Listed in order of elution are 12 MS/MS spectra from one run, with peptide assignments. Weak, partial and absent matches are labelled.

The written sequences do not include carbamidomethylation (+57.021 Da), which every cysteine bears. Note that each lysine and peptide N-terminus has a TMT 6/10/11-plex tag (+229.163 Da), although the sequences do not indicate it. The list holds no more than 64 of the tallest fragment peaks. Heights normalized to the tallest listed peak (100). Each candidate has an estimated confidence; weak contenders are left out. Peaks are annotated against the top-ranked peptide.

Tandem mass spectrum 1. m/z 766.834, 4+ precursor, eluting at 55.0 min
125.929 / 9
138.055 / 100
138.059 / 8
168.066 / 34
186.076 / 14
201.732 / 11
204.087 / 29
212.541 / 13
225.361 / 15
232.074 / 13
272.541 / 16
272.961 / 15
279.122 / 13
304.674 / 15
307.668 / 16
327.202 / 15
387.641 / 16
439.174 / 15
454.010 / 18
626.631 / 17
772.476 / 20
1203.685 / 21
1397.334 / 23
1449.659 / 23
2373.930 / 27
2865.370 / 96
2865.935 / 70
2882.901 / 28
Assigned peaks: nothing assigned
Best hit: no reliable match
Precursor neutral mass: 3063.307 Da

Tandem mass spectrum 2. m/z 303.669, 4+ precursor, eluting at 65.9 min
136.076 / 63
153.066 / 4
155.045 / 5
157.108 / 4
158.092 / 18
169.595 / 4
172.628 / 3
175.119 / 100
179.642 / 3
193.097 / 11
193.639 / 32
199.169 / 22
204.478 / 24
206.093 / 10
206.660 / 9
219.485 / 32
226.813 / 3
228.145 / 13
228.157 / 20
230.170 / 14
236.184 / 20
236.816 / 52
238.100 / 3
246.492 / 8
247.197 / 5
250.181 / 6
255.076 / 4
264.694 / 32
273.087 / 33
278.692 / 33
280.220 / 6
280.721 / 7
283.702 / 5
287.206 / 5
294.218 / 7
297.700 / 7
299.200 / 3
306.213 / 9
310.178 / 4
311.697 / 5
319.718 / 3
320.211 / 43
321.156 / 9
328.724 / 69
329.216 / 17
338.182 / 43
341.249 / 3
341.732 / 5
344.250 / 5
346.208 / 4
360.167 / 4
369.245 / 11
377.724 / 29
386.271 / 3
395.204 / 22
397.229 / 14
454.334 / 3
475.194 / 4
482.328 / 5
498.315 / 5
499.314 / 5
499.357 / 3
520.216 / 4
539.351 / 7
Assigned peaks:
175.119,y(1)
338.182,y(2)
169.595,y(2) 2+
386.271,b(1)
193.639,b(1) 2+
499.357,b(2)
250.181,b(2) 2+
157.108,y(1)-H2O
158.092,y(1)-NH3
321.156,y(2)-NH3
482.328,b(2)-NH3
136.076,Y immonium
230.170,cleaved tag
Best hit: RIQSCYR (unlikely) / RLQSCYR (unlikely)
Precursor neutral mass: 1210.647 Da

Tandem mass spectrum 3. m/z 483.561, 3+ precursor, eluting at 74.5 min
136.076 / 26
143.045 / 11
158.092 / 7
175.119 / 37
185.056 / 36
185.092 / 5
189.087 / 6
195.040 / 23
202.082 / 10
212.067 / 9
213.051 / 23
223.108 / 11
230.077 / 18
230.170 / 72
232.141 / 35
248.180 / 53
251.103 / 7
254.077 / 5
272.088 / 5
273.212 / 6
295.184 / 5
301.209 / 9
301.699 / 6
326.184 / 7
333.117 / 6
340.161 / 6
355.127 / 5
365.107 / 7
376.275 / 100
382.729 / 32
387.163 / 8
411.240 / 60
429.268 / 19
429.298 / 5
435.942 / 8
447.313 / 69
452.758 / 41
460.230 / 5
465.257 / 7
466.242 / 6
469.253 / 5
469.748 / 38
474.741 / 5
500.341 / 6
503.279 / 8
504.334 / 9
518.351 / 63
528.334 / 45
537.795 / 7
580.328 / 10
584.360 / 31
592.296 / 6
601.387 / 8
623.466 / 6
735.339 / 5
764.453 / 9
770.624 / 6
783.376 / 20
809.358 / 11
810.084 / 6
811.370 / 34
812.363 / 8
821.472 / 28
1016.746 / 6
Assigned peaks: nothing assigned
Best hit: not identified
Precursor neutral mass: 1447.661 Da

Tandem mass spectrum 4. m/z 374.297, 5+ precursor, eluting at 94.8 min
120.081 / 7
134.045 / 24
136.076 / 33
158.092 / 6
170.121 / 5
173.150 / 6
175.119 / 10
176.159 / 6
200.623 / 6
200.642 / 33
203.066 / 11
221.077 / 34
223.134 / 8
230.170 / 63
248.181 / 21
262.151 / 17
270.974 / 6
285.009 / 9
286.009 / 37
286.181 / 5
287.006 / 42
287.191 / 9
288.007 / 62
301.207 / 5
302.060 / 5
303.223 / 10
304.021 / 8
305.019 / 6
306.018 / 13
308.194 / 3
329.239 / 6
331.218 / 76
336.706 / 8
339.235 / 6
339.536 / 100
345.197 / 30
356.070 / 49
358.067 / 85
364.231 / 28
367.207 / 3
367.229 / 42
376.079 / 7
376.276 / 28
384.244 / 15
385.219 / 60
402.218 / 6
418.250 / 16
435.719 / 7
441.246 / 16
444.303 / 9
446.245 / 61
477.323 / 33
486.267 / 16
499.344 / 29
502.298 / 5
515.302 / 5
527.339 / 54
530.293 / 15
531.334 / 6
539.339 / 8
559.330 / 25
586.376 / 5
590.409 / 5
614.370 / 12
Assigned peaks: nothing assigned
Best hit: unidentified
Precursor neutral mass: 1866.449 Da

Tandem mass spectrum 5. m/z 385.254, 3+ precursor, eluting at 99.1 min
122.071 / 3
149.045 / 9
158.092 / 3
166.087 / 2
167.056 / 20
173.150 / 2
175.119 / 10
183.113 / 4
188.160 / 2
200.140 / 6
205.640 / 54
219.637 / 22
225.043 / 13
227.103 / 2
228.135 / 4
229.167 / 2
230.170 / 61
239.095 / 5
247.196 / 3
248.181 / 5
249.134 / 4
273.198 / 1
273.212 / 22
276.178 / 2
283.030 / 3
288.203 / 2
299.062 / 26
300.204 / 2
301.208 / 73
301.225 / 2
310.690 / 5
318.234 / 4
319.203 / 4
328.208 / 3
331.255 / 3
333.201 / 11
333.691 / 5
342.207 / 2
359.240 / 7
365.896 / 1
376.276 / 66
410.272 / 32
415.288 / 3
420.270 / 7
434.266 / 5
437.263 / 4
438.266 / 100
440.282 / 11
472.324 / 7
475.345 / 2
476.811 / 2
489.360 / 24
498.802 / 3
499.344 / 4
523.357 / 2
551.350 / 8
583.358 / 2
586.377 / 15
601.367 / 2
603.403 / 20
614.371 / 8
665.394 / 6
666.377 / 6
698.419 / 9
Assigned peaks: nothing assigned
Best hit: none found
Precursor neutral mass: 1152.740 Da

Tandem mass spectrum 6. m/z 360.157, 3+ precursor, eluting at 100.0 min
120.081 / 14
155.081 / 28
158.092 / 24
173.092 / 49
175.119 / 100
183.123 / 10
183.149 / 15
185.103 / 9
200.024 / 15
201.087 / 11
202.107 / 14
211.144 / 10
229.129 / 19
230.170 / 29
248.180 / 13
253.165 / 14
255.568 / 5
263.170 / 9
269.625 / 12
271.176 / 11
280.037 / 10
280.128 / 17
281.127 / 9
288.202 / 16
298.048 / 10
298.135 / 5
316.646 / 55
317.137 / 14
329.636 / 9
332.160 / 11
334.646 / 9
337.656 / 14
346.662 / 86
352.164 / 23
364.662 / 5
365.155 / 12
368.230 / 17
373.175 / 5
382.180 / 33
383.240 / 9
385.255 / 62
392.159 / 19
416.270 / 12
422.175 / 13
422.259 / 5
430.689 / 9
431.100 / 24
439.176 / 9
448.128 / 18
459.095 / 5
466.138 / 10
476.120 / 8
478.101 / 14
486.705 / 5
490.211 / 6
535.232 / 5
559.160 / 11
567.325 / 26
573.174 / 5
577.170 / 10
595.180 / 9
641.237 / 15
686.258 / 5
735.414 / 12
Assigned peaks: nothing assigned
Best hit: unknown
Precursor neutral mass: 1077.449 Da

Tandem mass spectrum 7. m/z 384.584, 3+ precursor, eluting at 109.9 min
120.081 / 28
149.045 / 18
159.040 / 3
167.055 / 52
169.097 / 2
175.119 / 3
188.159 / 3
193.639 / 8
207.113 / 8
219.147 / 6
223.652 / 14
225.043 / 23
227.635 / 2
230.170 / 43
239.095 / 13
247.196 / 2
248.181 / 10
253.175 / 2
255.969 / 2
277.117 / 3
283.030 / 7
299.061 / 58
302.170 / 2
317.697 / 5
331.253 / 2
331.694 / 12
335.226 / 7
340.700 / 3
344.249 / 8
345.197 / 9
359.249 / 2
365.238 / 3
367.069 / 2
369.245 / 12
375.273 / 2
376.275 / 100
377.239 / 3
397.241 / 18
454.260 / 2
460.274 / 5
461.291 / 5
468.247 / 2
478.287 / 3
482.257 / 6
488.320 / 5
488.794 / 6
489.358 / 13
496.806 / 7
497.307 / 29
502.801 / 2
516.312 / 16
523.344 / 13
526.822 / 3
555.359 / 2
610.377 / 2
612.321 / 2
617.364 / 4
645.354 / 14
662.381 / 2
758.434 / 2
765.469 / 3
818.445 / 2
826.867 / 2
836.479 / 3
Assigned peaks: nothing assigned
Best hit: unknown
Precursor neutral mass: 1150.730 Da

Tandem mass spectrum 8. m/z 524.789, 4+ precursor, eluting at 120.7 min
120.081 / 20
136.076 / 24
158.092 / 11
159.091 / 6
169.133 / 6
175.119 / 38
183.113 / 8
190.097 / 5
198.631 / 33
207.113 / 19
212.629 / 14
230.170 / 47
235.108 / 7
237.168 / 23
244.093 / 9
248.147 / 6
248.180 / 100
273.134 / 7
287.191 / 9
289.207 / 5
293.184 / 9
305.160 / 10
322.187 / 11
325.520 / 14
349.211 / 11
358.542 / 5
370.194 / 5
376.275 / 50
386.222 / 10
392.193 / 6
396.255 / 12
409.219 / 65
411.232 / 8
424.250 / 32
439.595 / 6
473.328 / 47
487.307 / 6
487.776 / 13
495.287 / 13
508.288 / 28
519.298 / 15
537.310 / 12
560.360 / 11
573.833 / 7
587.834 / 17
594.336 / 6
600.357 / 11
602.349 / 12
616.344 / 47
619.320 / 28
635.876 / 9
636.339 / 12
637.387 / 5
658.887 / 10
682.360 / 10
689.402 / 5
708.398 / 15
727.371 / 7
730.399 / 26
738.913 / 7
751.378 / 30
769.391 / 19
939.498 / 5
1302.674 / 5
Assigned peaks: nothing assigned
Best hit: no confident match
Precursor neutral mass: 2095.127 Da

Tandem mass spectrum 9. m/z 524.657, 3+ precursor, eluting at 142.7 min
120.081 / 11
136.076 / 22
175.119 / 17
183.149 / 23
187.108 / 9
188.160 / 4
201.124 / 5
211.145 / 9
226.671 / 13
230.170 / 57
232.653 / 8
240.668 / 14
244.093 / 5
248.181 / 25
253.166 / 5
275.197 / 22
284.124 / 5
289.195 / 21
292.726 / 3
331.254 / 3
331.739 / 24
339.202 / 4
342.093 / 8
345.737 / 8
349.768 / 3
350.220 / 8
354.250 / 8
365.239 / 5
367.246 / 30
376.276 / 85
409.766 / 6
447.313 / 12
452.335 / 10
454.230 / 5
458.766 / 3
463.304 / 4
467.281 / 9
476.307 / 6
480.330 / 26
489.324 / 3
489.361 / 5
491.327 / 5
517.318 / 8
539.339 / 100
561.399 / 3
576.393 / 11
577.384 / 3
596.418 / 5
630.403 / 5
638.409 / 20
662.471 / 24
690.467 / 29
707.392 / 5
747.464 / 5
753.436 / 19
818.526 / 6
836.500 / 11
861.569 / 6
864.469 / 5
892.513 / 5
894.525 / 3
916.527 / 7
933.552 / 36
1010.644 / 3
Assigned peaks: nothing assigned
Best hit: none found
Precursor neutral mass: 1570.949 Da

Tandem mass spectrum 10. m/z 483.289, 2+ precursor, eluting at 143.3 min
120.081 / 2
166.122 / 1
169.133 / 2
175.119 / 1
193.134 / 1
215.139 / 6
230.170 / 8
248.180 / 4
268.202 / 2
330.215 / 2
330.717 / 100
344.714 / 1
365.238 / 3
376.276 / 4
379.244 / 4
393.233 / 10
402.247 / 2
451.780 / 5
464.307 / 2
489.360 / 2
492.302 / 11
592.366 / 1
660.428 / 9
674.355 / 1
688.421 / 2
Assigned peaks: nothing assigned
Best hit: no peptide assigned
Precursor neutral mass: 964.563 Da

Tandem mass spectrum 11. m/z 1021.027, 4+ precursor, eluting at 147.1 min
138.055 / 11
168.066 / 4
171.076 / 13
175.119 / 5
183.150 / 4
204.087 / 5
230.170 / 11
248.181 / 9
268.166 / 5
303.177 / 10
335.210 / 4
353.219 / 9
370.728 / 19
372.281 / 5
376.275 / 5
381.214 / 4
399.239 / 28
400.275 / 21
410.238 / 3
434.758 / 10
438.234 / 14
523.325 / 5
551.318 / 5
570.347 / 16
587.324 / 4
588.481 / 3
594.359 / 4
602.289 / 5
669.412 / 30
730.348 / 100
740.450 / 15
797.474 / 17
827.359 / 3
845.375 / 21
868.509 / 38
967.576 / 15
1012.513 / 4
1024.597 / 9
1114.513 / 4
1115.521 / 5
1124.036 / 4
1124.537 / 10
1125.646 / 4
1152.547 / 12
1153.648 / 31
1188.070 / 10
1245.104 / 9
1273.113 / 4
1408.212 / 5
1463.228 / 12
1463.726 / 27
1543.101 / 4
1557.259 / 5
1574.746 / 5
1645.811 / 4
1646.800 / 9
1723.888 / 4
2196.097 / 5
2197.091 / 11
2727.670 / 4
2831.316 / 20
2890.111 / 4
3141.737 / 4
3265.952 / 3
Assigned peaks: nothing assigned
Best hit: no confident match
Precursor neutral mass: 4080.079 Da

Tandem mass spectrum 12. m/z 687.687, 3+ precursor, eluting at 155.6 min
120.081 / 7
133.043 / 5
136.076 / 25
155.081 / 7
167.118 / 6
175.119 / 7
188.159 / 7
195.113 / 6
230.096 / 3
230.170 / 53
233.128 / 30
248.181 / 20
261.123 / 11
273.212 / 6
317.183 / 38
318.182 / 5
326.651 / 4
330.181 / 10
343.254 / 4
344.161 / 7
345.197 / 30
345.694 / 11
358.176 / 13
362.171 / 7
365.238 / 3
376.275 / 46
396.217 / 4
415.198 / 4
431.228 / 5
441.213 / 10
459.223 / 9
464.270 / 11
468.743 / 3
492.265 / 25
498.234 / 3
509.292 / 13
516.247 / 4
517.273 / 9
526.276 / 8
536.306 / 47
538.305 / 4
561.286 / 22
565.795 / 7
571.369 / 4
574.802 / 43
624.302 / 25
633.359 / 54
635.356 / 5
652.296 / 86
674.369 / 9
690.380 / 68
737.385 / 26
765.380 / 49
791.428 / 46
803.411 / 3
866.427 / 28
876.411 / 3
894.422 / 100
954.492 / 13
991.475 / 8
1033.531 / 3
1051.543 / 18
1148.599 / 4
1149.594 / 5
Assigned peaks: nothing assigned
Best hit: unidentified
Precursor neutral mass: 2060.039 Da

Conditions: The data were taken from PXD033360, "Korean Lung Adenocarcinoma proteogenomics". The sample was sourced from Homo sapiens. Proteins were subjected to digestion with trypsin. Fragmentation was carried out by HCD, with Q Exactive as the instrument.